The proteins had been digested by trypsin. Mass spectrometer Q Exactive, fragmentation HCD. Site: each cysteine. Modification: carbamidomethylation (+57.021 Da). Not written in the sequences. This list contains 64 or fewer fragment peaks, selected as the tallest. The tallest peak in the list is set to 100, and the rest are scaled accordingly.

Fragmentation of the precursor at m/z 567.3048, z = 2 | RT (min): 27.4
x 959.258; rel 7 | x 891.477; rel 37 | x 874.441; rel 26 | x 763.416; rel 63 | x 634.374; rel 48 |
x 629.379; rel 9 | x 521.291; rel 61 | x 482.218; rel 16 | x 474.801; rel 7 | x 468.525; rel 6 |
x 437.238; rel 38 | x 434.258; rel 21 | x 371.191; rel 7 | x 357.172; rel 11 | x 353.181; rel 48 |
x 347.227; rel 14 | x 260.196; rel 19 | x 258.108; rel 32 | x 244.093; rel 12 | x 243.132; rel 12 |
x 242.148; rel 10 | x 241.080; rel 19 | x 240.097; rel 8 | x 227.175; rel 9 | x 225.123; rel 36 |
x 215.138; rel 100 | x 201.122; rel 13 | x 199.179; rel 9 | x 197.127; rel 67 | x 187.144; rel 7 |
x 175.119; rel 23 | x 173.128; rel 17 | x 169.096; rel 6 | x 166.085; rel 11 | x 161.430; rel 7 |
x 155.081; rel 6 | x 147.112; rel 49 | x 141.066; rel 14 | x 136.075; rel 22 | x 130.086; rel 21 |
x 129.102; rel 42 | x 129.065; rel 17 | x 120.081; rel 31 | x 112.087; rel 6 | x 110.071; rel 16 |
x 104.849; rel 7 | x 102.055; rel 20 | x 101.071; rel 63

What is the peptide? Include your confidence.
ELQELSSSIK (prob. 99%)

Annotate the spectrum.
215.138,a2+
763.416,y7+
101.071,Imm-Q
521.291,y5+
147.112,y1+
634.374,y6+
353.181,b3-H2O+
129.102,y1-H2O+
437.238,y8-H2O++
891.477,y8+
225.123,b2-H2O+
258.108,internal-QE
874.441,y8-NH3+
434.258,y4+
130.086,y1-NH3+
102.055,a1+
260.196,y2+
173.128,internal-LS-CO
482.218,b4-H2O+
347.227,y3+
201.122,internal-LS
243.132,b2+
242.148,internal-LQ
240.097,internal-QE-H2O
371.191,b3+

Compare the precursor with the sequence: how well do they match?
Error in ppm: -2.2 (calculated m/z 567.3061).